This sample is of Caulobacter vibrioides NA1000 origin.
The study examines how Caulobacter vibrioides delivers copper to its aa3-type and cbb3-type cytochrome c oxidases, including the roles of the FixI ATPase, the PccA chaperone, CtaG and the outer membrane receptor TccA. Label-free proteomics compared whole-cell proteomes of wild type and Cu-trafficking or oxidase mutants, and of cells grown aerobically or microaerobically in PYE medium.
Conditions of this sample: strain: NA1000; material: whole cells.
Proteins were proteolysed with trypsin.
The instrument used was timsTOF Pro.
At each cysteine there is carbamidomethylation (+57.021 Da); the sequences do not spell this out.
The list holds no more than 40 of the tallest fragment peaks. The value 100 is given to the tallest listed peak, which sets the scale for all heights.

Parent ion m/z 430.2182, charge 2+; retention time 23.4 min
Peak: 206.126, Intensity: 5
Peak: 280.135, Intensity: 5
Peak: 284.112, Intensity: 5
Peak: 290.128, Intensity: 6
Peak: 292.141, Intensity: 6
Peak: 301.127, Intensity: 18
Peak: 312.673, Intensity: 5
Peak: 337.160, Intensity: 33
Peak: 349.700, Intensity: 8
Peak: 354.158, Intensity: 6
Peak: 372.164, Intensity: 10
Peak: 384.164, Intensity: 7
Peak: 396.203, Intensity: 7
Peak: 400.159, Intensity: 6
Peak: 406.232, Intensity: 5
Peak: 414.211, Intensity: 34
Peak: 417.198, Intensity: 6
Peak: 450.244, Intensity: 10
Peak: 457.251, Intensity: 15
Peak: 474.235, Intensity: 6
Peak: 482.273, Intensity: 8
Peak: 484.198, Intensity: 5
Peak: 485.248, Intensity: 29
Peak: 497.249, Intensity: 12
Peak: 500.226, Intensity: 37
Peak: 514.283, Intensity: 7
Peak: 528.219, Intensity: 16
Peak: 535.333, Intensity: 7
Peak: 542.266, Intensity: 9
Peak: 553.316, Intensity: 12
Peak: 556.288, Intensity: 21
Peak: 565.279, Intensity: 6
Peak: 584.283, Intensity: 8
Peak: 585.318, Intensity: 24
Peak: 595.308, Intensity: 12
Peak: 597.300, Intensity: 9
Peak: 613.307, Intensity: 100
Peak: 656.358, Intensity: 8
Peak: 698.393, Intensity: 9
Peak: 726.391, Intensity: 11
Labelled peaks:
y6^2+	292.141
b3	414.211
b4	485.248
b5	556.288
b6	613.307
b7	726.391
y6-H2O	565.279
b3-H2O	396.203
a4	457.251
a7	698.393
int YH	301.127
int HAAG	337.160
int YHA	372.164
Top candidate: LYHAAGLD (secure, 99%)
PTMs: none
Monoisotopic mass: 858.4236 Da
Intensity explained: 54%
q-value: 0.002
Protein's organism: Caulobacter vibrioides
Order taken from the database: L1-Y2